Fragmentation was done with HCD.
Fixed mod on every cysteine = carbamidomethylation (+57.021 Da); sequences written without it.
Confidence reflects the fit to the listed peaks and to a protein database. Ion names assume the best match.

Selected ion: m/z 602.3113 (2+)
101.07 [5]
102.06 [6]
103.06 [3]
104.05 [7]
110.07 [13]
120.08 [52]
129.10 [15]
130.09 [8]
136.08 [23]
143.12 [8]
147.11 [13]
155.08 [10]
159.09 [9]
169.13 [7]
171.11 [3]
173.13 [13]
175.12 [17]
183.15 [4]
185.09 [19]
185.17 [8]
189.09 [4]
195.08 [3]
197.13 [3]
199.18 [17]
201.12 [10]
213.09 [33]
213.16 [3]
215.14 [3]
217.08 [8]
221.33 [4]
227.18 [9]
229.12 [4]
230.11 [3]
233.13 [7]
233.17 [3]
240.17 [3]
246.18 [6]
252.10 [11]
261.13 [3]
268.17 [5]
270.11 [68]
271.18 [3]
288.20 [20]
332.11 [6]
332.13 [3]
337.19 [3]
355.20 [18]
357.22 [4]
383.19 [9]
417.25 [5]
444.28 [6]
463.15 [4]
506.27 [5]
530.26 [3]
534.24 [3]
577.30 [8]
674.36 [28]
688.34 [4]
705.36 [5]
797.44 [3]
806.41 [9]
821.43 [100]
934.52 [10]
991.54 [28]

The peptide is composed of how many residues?
Residue count: 10.

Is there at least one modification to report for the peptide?
No, none to report.

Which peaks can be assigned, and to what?
102.06 is E immonium, 120.08 is F immonium, 143.12 is int GI-CO, 155.08 is int PG, 159.09 is W immonium, 171.11 is int GI, 175.12 is y1, 185.09 is a2, 195.08 is b2-H2O, 213.09 is b2, 252.10 is b3-H2O, 268.17 is int PGI, 270.11 is b3, 271.18 is y2-NH3, 288.20 is y2, 355.20 is a4, 383.19 is b4, 417.25 is y3, 530.26 is b5, 534.24 is int FAWE, 674.36 is y5, 821.43 is y6, 934.52 is y7, 991.54 is y8

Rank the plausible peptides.
DPGIFAWEIR
Chance of being right: 99%
Probable second peptide in the scan: LLMSEDYFTQAMEVK, charge 3, m/z 602.29; its peaks: 147.11 is y1, 227.18 is b2, 246.18 is y2, 506.27 is y4, 577.30 is y5, 705.36 is y6, 806.41 is y7